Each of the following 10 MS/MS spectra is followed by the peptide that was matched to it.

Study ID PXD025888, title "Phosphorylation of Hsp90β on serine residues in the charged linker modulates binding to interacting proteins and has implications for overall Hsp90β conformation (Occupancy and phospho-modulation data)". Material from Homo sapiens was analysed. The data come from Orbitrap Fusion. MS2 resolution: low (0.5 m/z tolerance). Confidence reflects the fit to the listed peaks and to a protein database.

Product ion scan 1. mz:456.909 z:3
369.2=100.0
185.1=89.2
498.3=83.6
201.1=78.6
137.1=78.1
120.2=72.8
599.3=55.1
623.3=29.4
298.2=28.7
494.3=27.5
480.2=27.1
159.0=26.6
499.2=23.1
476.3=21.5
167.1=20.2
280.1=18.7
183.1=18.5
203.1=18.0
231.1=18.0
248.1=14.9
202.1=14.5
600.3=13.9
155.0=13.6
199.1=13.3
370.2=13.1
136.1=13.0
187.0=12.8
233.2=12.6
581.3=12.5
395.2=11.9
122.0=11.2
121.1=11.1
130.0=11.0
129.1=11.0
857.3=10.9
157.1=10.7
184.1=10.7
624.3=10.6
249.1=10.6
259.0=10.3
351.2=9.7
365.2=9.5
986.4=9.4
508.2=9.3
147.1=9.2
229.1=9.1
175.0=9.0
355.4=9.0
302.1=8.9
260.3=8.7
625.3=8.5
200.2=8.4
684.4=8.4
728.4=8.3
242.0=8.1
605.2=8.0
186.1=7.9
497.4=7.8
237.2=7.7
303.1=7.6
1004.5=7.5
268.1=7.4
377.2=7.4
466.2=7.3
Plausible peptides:
- DLK(+8.01)EEFTEALR(+10.01) (0.99)
Molecular formula: C47[13C]12H95N9[15N]6O21 | Explained intensity: 60% | Cleavages seen: 9 of 10 | Neutral mass: 1367.705 Da | Order not fixed by the main ion series: D1-L2
Peak annotations:
  120.2 imm. F
  167.1 y1-H2O
  183.1 b3++
  185.1 y1
  201.1 a2
  229.1 b2
  298.2 y2
  351.2 y3-H2O
  365.2 b3
  369.2 y3
  370.2 y3 M+1
  466.2 a4
  476.3 b4-H2O
  480.2 y4-H2O
  494.3 b4
  498.3 y4
  499.2 y4 M+1
  599.3 y5
  600.3 y5 M+1
  605.2 b5-H2O
  623.3 b5
  624.3 b5 M+1
  728.4 y6-H2O
  1004.5 y8

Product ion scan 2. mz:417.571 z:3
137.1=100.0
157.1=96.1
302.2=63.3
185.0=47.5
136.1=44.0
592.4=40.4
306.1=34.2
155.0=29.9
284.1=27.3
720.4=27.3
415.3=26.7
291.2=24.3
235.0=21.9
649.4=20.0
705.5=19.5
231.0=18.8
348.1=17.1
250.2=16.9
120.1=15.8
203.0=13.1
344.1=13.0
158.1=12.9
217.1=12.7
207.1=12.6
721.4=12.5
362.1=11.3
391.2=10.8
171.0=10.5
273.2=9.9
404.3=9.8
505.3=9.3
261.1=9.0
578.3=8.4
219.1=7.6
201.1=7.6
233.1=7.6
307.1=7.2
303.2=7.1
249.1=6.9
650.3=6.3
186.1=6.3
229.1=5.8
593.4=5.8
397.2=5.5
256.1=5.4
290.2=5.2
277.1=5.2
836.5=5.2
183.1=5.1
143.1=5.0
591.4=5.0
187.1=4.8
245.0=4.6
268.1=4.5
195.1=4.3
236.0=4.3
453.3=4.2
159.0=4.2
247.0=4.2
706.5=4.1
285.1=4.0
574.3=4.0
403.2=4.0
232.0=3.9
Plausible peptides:
- ALDDMISTLK(+8.01)K(+8.01) (0.99)
Molecular formula: C41[13C]12H95N9[15N]4O18S | Explained intensity: 43% | Cleavages seen: 8 of 10 | Neutral mass: 1249.691 Da | Order not fixed by the main ion series: A1-L2
Peak annotations:
  137.1 y1-H2O
  155.0 y1
  157.1 a2
  185.0 b2
  273.2 y2-H2O
  291.2 y2
  397.2 b4-H2O
  404.3 y3
  415.3 b8-H2O++ or b4
  505.3 y4
  592.4 y5
  593.4 y5 M+1
  705.5 y6
  706.5 y6 M+1
  836.5 y7

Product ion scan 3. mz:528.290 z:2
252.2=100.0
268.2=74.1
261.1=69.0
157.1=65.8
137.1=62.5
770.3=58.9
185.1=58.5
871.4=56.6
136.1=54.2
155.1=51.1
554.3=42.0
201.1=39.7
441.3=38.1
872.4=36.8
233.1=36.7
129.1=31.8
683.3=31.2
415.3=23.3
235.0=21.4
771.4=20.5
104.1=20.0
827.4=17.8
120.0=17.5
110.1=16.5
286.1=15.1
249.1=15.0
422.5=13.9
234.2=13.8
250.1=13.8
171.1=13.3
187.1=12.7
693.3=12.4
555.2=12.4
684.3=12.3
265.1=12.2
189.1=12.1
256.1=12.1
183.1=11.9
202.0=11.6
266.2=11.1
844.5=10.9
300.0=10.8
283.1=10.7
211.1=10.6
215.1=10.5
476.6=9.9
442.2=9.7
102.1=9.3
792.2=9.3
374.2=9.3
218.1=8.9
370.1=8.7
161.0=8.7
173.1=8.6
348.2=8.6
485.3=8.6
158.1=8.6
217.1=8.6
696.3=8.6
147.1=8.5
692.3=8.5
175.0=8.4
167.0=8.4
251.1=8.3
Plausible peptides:
- ALTSELANAR(+10.01) (0.99)
Molecular formula: C37[13C]6H76N10[15N]4O16 | Explained intensity: 38% | Cleavages seen: 7 of 9 | Neutral mass: 1054.565 Da | Order not fixed by the main ion series: A1-L2, A9-R10
Peak annotations:
  157.1 a2
  185.1 y1 or b2
  256.1 y2
  268.2 b3-H2O
  286.1 b3
  370.1 y3
  441.3 y4
  442.2 y4 M+1
  554.3 y5
  555.2 y5 M+1
  683.3 y6
  684.3 y6 M+1
  770.3 y7
  771.4 y7 M+1
  871.4 y8
  872.4 y8 M+1

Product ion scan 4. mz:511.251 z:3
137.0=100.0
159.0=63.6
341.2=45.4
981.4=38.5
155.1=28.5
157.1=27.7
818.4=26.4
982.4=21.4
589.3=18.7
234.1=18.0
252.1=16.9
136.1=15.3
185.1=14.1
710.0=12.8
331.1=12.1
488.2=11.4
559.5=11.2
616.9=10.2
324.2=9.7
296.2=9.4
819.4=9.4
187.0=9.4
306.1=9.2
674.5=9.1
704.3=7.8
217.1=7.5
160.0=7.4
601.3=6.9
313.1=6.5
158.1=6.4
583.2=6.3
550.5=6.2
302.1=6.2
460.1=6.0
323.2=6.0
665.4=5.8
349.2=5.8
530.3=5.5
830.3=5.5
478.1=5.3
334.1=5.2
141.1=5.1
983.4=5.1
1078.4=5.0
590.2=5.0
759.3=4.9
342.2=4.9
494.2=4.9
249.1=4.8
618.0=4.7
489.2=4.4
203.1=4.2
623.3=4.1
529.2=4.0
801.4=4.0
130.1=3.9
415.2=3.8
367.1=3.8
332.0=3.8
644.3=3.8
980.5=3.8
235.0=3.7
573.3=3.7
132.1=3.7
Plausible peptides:
- IADDK(+8.01)YNDTFWK(+8.01) (0.99)
Molecular formula: C58[13C]12H98N12[15N]4O22 | Explained intensity: 67% | Cleavages seen: 11 of 11 | Neutral mass: 1530.731 Da | Order not fixed by the main ion series: none
Peak annotations:
  136.1 imm. Y
  137.0 y1-H2O
  155.1 y1
  157.1 a2
  159.0 imm. W
  185.1 b2
  323.2 y2-H2O
  324.2 y2-NH3
  341.2 y2
  415.2 b4
  488.2 y3
  489.2 y3 M+1
  559.5 y8++
  589.3 y4
  590.2 y4 M+1
  616.9 y9++
  674.5 y10++
  704.3 y5
  710.0 y11++
  801.4 y6-NH3
  818.4 y6
  819.4 y6 M+1
  981.4 y7
  982.4 y7 M+1

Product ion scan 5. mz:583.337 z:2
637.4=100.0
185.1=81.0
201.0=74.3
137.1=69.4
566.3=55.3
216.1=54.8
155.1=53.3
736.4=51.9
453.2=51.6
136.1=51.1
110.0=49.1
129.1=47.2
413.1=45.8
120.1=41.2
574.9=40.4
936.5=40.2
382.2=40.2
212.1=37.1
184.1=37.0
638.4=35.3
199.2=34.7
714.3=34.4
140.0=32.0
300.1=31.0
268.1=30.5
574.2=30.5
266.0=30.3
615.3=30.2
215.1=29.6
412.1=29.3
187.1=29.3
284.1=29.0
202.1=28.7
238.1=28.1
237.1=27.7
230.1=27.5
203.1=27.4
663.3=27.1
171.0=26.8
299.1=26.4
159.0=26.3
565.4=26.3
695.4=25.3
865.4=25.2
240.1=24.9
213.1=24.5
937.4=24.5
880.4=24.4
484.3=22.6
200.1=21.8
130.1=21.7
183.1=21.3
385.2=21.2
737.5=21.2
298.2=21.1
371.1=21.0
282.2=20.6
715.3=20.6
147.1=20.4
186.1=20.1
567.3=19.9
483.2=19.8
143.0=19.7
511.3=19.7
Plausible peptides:
- QTAEVALANLK(+8.01) (0.99)
Molecular formula: C44[13C]6H88N12[15N]2O17 | Explained intensity: 40% | Cleavages seen: 9 of 10 | Neutral mass: 1164.659 Da | Order not fixed by the main ion series: Q1-T2
Peak annotations:
  137.1 y1-H2O
  155.1 y1
  212.1 b2-H2O
  230.1 b2
  268.1 y2
  284.1 b3-NH3
  382.2 y3
  412.1 b4-H2O
  413.1 b4-NH3
  453.2 y4
  566.3 y5
  567.3 y5 M+1
  574.2 precursor-H2O++
  637.4 y6
  638.4 y6 M+1
  695.4 b7-H2O
  736.4 y7
  737.5 y7 M+1
  865.4 y8
  880.4 b9-H2O
  936.5 y9
  937.4 y9 M+1

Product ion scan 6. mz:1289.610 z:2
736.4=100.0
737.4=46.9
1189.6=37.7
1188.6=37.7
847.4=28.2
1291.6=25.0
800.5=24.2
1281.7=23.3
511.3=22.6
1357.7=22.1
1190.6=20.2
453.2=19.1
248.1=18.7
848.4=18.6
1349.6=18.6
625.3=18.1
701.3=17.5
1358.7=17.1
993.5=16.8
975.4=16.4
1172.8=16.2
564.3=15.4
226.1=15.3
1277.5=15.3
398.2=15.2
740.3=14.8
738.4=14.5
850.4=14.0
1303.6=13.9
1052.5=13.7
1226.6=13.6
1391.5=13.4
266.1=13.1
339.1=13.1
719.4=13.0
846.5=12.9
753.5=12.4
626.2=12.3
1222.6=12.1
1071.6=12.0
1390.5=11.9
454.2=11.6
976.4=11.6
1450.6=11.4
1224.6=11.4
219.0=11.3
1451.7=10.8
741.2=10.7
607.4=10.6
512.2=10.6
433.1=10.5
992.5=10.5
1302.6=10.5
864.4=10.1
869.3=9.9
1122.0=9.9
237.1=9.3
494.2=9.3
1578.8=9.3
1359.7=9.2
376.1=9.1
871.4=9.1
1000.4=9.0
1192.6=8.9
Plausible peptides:
- DMEK(+8.01)LDEMEFNPVQQPQLNEK(+8.01) (0.99)
Molecular formula: C97[13C]12H172N24[15N]4O39S2 | Explained intensity: 38% | Cleavages seen: 13 of 20 | Neutral mass: 2577.205 Da | Order not fixed by the main ion series: D1-E3, E9-F10, P12-V13, P16-Q17, N19-K21
Peak annotations:
  219.0 a2
  376.1 b3
  398.2 y3
  494.2 b4-H2O
  511.3 y4
  512.2 b4
  607.4 b5-H2O
  625.3 b5
  719.4 y6-NH3
  736.4 y6
  737.4 y6 M+1
  740.3 b6
  846.5 y7-H2O or y14-H2O++
  864.4 y7
  869.3 b7
  992.5 y8
  1000.4 b8
  1188.6 y10
  1302.6 y11
  1390.5 b11
  1578.8 y13

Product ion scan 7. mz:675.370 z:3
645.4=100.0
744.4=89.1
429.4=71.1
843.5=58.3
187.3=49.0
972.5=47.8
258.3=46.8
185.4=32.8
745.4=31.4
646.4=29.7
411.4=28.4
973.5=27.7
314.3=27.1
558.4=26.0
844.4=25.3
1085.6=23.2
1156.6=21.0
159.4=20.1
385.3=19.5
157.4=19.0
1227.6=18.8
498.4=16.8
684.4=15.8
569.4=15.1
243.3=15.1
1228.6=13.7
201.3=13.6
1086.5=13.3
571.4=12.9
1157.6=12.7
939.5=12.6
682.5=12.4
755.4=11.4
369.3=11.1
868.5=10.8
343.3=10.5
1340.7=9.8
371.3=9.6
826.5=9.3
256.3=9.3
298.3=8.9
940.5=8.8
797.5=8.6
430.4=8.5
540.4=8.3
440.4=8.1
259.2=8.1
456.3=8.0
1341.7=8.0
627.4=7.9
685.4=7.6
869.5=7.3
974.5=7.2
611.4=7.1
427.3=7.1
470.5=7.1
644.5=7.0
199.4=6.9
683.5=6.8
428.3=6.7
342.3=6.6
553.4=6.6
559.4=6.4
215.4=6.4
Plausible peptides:
- GEAIEAILAALEVVSEPFR(+10.01) (0.99)
Molecular formula: C85[13C]6H148N18[15N]4O29 | Explained intensity: 76% | Cleavages seen: 15 of 18 | Neutral mass: 2023.088 Da | Order not fixed by the main ion series: G1-E2, E5-A6, P17-F18
Peak annotations:
  185.4 y1
  187.3 b2
  215.4 y3++
  258.3 b3
  371.3 b4
  411.4 y3-H2O
  429.4 y3
  430.4 y3 M+1
  470.5 b10++
  540.4 y4-H2O
  553.4 b6-H2O
  558.4 y4
  559.4 y4 M+1
  571.4 b6
  627.4 y5-H2O
  645.4 y5
  646.4 y5 M+1
  684.4 b7
  685.4 b7 M+1
  744.4 y6
  745.4 y6 M+1
  797.5 b8
  826.5 y7-NH3
  843.5 y7
  844.4 y7 M+1
  868.5 b9
  869.5 b9 M+1
  939.5 b10
  940.5 b10 M+1
  972.5 y8
  973.5 y8 M+1
  1085.6 y9
  1086.5 y9 M+1
  1156.6 y10
  1157.6 y10 M+1
  1227.6 y11
  1228.6 y11 M+1
  1340.7 y12
  1341.7 y12 M+1

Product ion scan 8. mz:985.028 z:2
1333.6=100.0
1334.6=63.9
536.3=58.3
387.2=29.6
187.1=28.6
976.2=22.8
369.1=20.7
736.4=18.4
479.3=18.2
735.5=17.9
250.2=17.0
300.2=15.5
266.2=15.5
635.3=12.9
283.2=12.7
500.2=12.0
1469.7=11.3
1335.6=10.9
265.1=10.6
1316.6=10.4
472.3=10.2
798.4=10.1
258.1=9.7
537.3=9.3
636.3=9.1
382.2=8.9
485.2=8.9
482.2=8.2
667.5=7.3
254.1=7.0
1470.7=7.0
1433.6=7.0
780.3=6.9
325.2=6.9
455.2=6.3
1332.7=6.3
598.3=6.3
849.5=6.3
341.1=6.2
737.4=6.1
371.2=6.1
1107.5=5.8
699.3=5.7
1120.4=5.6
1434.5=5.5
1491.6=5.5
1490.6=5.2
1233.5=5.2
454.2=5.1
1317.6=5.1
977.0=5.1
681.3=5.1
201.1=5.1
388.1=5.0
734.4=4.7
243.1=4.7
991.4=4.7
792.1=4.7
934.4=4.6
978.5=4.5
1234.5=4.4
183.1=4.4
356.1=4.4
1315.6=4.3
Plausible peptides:
- EAGELK(+8.01)PEEEITVGPVQK(+8.01) (0.99)
Molecular formula: C73[13C]12H141N17[15N]4O31 | Explained intensity: 68% | Cleavages seen: 14 of 17 | Neutral mass: 1968.041 Da | Order not fixed by the main ion series: E1-A2, P7-E8, Q17-K18
Peak annotations:
  183.1 b2-H2O
  201.1 b2
  258.1 b3
  265.1 y2-H2O
  266.2 y2-NH3
  283.2 y2
  369.1 b4-H2O
  382.2 y3
  387.2 b4
  388.1 b4 M+1
  472.3 a5
  479.3 y4
  482.2 b5-H2O
  500.2 b5
  536.3 y5
  537.3 y5 M+1
  635.3 y6
  636.3 b6
  667.5 y12++
  735.5 y13++
  736.4 y7
  737.4 y7 M+1
  792.1 y14++
  849.5 y8
  976.2 precursor-H2O++
  978.5 y9
  991.4 b9
  1107.5 y10
  1120.4 b10
  1233.5 b11
  1234.5 b11 M+1
  1315.6 y12-H2O
  1316.6 b12-H2O
  1333.6 y12
  1433.6 b13
  1434.5 b13 M+1
  1469.7 y13
  1470.7 y13 M+1
  1490.6 b14
  1491.6 b14 M+1

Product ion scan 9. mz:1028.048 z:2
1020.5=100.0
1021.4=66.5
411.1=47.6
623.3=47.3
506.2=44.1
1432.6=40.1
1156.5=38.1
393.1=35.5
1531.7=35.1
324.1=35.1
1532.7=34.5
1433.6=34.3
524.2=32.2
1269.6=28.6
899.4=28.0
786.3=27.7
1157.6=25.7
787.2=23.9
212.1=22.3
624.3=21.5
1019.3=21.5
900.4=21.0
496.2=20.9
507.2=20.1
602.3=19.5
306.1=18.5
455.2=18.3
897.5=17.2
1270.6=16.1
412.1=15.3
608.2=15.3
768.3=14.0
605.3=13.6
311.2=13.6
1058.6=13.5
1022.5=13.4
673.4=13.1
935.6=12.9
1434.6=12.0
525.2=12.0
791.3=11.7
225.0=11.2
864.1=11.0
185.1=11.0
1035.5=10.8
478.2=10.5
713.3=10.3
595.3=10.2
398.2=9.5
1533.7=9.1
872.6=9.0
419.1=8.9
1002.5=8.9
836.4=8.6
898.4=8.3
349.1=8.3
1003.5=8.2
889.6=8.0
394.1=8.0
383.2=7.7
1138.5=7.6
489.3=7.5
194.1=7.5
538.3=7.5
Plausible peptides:
- GEHSIVYLK(+8.01)PSYAFGSVGK(+8.01) (0.99)
Molecular formula: C83[13C]12H143N19[15N]4O27 | Explained intensity: 79% | Cleavages seen: 14 of 18 | Neutral mass: 2054.081 Da | Order not fixed by the main ion series: G1-H3, P10-S11, G18-K19
Peak annotations:
  194.1 y2-H2O
  212.1 y2
  306.1 b3-H2O
  311.2 y3
  324.1 b3
  383.2 a4
  393.1 b4-H2O
  398.2 y4
  411.1 b4
  412.1 b4 M+1
  455.2 y5
  496.2 a5
  506.2 b5-H2O
  507.2 b5-H2O M+1
  524.2 b5
  525.2 b5 M+1
  595.3 a6
  602.3 y6
  605.3 b6-H2O
  623.3 b6
  624.3 b6 M+1
  673.4 y7
  768.3 b7-H2O
  786.3 b7
  836.4 y8
  899.4 b8
  1002.5 y10-H2O
  1019.3 precursor-H2O++
  1020.5 y10
  1021.4 y10 M+1
  1035.5 b9
  1138.5 y11-H2O
  1156.5 y11
  1157.6 y11 M+1
  1269.6 y12
  1270.6 y12 M+1
  1432.6 y13
  1433.6 y13 M+1
  1531.7 y14
  1532.7 y14 M+1

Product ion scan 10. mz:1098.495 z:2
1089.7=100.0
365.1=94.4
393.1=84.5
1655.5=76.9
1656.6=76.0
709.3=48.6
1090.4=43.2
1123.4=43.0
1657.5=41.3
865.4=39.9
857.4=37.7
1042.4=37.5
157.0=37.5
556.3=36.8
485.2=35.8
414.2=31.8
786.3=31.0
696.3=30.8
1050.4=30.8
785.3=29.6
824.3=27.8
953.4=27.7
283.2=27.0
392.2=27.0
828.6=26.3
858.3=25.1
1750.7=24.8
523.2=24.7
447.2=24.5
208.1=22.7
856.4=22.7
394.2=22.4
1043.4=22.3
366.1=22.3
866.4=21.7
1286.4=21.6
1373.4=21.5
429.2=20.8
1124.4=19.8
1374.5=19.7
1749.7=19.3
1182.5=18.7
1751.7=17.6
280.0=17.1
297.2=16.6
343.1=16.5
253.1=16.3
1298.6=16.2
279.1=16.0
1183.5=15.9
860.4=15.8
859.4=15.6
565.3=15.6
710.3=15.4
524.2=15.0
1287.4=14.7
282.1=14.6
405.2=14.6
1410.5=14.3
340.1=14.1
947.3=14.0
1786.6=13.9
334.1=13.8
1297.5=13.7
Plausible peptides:
- QPAIMPGQSYGLEDGSC(+57.02)SYK(+8.01) (0.99)
Molecular formula: C87[13C]6H142N22[15N]2O33S2 | Explained intensity: 44% | Cleavages seen: 11 of 19 | Neutral mass: 2194.975 Da | Order not fixed by the main ion series: Q1-A3, P6-Q8, G11-L12, G15-S16, S18-K20
Peak annotations:
  208.1 b2-H2O
  279.1 b3-H2O
  280.0 b3-NH3
  297.2 b3
  392.2 b4-H2O
  393.1 b4-NH3
  394.2 b4-NH3 M+1
  405.2 y3
  523.2 b5-H2O
  565.3 y4
  709.3 y6
  710.3 y6 M+1
  824.3 y7
  828.6 y15++
  953.4 y8
  1089.7 precursor-H2O++
  1123.4 y10
  1124.4 y10 M+1
  1286.4 y11
  1287.4 y11 M+1
  1373.4 y12
  1374.5 y12 M+1
  1655.5 y15
  1656.6 y15 M+1
  1786.6 y16